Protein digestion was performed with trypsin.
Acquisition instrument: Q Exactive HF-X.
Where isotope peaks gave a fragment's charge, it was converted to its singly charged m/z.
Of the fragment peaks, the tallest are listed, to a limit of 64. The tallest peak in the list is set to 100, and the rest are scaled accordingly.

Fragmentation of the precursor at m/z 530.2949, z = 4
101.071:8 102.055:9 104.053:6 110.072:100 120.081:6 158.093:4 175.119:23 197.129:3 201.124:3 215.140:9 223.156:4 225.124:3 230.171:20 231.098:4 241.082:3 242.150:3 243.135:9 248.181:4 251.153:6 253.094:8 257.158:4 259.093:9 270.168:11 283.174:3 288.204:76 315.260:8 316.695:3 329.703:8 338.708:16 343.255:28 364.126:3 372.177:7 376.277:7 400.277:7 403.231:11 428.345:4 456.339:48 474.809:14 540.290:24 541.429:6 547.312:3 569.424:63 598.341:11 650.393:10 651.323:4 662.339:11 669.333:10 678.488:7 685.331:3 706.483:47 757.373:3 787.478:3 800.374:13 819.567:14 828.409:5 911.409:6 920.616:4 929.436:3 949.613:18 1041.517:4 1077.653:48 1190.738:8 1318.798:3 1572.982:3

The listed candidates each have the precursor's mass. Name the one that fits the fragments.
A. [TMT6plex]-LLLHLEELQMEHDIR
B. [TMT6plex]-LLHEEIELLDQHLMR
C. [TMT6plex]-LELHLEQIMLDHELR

Option: A; peptide: [TMT6plex]-LLLHLEELQMEHDIR. In terms of matched b and y ions, the counts are 16 for A, 4 for B and 4 for C.

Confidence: near certain
Explained peaks: 101.071 [Q immonium], 102.055 [E immonium], 104.053 [M immonium], 110.072 [H immonium], 158.093 [y1-17], 175.119 [y1], 215.140 [LE-28 internal], 223.156 [LH-28 internal], 225.124 [LE-18 internal], 230.171 [tag ion], 231.098 [EE-28 internal], 241.082 [EE-18 internal], 242.150 [LQ internal], 243.135 [LE internal], 251.153 [LH internal], 253.094 [HD internal], 259.093 [EE internal], 288.204 [y2], 315.260 [a1], 343.255 [b1], 372.177 [LEE internal], 403.231 [y3], 428.345 [a2], 456.339 [b2], 474.809 [b6^2+], 540.290 [y4], 541.429 [a3], 569.424 [b3], 651.323 [y5-18], 669.333 [y5], 678.488 [a4], 706.483 [b4], 800.374 [y6], 819.567 [b5], 911.409 [y7-17], 1041.517 [y8], 1077.653 [b7], 1190.738 [b8], 1318.798 [b9]